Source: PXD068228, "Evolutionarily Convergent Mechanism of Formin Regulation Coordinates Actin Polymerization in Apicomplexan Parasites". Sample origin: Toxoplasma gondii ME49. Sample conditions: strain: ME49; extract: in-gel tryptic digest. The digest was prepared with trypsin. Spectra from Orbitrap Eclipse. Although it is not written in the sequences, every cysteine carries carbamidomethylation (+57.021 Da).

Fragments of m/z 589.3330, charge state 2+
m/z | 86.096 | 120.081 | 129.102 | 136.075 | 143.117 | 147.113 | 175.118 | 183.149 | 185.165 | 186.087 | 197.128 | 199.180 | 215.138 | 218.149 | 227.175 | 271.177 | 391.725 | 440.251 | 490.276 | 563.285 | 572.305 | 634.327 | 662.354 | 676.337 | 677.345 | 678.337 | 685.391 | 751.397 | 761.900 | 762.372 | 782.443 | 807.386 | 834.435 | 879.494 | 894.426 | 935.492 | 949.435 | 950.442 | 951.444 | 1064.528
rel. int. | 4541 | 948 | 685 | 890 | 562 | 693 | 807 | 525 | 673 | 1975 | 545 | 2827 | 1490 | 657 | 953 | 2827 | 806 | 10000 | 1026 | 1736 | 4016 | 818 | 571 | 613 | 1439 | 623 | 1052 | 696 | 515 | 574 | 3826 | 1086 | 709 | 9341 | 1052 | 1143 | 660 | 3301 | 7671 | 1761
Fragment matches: 147.113 is y1, 218.149 is y2, 572.305 is y5, 685.391 is y6, 782.443 is y7, 391.725 is y7++, 879.494 is y8, 440.251 is y8++, 186.087 is b3, 129.102 is y1-H2O, 662.354 is int. PPLPEQ, 86.096 is imm. L/I
First choice: AGGLPPLPEQAK
Certainty: confident
PTMs: none
Molecular formula: C53H88N14O16
Monoisotopic mass: 1176.6503 Da
Explained intensity: 50%
Backbone bonds with an ion: 7 of 11
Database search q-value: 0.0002
From protein: N-acyl-phosphatidylethanolamine-hydrolyzing phospholipase D family protein (TGME49_320490, A0A125YX08)
Position in protein: 973-984
Measured neutral mass: 1176.651 Da
Residues whose order the peaks leave open: A1-G3, P8-Q10
Probably co-isolated: ELTSLAPSTMK, charge 2, m/z 589.31; its peaks: 563.285 is y5, 634.327 is y6, 834.435 is y8, 935.492 is y9